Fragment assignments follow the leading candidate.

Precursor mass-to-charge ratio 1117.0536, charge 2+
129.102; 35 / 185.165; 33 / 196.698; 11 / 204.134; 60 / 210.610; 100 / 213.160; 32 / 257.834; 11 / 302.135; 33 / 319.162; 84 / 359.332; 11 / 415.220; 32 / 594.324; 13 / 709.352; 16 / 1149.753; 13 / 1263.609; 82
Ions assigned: y_1-H2O+ 129.102 | a_2+ 185.165 | y_2+ 204.134 | b_2+ 213.160 | y_3-NH3+ 302.135 | y_3+ 319.162 | internal TEAL 415.220 | y_5+ 594.324 | y_6+ 709.352
Possible peptides:
1. LVTEALDNNPQSIEDFKN[Deamidated]GK | fairly high
Modified residues: deamidation on N18 | Chemical formula: C96H153N25O36 | Calculated monoisotopic mass: 2232.0910 Da | Explained intensity: 60% | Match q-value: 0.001 | Source protein: Aspartyl/glutamyl-tRNA(Asn/Gln) amidotransferase subunit B (gatB, O30509) | Order not fixed by the main ion series: L1-V2, T3-E14, F16-K17, G19-K20

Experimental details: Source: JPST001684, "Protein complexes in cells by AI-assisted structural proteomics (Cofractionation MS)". Organism: Bacillus subtilis subsp. subtilis str. 168. Conditions of this sample: strain: 168. Protease: trypsin. Recorded on Q Exactive.